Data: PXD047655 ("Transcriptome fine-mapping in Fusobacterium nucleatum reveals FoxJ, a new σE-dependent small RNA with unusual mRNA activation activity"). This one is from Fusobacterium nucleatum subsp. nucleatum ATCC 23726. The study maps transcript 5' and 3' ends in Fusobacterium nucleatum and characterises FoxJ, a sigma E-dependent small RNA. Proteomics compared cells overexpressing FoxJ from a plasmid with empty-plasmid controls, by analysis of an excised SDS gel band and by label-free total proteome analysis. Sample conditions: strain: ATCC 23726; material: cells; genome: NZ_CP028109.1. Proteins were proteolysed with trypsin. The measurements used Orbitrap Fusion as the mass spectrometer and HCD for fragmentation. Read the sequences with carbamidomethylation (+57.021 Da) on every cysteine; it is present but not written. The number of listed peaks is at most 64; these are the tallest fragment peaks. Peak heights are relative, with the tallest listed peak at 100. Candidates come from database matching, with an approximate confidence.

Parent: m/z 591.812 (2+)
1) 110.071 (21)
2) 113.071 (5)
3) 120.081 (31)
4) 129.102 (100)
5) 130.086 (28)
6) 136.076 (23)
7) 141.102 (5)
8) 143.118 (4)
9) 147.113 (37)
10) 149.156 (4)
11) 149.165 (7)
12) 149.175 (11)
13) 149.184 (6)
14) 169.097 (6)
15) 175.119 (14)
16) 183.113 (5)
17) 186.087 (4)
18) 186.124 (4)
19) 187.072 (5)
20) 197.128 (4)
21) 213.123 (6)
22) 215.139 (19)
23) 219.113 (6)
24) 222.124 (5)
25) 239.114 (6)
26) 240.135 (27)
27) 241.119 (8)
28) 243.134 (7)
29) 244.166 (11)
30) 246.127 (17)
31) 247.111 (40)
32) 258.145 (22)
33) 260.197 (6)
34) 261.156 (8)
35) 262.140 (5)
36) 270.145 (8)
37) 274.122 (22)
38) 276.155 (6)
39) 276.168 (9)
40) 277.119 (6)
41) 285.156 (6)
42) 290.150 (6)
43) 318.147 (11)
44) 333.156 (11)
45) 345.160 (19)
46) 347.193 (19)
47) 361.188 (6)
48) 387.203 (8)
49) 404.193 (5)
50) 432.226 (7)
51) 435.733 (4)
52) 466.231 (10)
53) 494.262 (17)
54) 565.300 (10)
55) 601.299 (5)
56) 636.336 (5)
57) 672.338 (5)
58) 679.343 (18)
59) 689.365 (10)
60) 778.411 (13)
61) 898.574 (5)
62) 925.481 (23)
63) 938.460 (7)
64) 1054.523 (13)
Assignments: 120.081 = imm F | 129.102 = y(1)-H2O | 130.086 = y(1)-NH3 | 147.113 = y(1) | 240.135 = b(2)-H2O | 241.119 = b(2)-NH3 | 258.145 = b(2) | 276.155 = y(2) | 285.156 = internal VNA | 290.150 = internal AFA | 333.156 = internal NAF | 347.193 = y(3) | 361.188 = internal FVN | 387.203 = b(3)-H2O | 404.193 = internal NAFA | 432.226 = internal FVNA | 494.262 = y(4) | 565.300 = y(5) | 601.299 = b(5)-NH3 | 672.338 = b(6)-NH3 | 679.343 = y(6) | 689.365 = b(6) | 778.411 = y(7) | 925.481 = y(8) | 1054.523 = y(9)
Plausible peptides:
- KEFVNAFAEK 0.99
Mods: none
Formula: C55H83N13O16
Matched intensity: 54%
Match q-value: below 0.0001
Organism: Fusobacterium nucleatum
Residues whose order the peaks leave open: none